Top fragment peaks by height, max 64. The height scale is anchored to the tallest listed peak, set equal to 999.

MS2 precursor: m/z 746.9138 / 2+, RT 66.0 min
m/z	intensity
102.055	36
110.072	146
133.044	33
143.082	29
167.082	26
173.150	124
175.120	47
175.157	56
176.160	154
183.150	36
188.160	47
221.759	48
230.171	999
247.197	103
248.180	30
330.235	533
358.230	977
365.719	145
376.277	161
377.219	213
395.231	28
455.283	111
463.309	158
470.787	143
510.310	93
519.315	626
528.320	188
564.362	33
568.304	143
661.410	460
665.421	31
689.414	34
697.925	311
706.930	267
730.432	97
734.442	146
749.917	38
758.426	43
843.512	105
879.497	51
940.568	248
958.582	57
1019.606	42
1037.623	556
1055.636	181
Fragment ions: 230.171: tag ion, 330.235: a1, 358.230: b1, 365.719: y5-H3PO4 2+, 376.277: y1, 455.283: b2, 463.309: y2, 470.787: y7-H3PO4 2+, 519.315: y8-H3PO4 2+, 564.362: y3, 568.304: y8 2+, 661.410: y4, 665.421: b4, 697.925: prec-H3PO4 2+, 730.432: y5-H3PO4, 734.442: b5-H3PO4, 843.512: y6-H3PO4, 940.568: y7-H3PO4, 1037.623: y8-H3PO4
Best candidate: [TMT6plex]-QPPIS[Phospho]PTSK[TMT6plex] - 99%
Modifications: a TMT 6/10/11-plex tag on the N-terminus, phosphorylation on S5 and a TMT 6/10/11-plex tag on K9
Molecular formula: C58[13C]8H112N13[15N]2O21P
Matched intensity: 74%
From protein: Ankyrin-2 (Ank2, Q8C8R3)
Neutral mass: 1491.813 Da
Residues the ladder does not order: P3-I4

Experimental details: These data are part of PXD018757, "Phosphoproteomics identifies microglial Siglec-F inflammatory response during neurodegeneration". The sample was sourced from Mus musculus. enzyme=trypsin. Fragment ions were generated by HCD.